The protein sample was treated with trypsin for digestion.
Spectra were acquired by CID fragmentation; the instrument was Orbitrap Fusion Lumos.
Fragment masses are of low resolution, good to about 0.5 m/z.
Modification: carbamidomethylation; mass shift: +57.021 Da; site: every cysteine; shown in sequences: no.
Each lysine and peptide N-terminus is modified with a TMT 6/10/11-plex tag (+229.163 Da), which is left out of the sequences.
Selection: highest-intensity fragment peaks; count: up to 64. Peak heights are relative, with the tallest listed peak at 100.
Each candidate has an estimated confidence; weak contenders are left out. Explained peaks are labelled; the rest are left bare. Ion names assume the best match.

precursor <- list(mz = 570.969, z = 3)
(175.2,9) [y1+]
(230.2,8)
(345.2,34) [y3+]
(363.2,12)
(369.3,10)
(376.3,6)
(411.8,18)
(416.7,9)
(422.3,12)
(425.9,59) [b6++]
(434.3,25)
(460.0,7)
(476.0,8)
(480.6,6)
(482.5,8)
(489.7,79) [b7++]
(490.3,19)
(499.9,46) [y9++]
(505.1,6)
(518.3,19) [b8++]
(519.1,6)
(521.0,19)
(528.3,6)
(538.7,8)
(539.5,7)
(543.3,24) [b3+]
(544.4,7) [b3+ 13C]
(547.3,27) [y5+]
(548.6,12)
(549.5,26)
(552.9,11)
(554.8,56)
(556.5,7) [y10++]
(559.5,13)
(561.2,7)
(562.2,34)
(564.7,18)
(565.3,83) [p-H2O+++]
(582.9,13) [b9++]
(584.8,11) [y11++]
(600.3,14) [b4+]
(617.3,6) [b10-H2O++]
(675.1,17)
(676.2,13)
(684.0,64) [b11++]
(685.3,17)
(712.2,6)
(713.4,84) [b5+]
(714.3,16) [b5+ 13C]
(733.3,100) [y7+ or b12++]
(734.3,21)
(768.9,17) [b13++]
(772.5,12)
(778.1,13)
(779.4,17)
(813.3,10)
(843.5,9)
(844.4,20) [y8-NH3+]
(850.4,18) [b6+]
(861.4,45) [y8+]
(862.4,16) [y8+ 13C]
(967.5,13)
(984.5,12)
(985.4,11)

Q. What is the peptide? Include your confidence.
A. LAEGLHQGESDVAR
Reliability: secure, 99%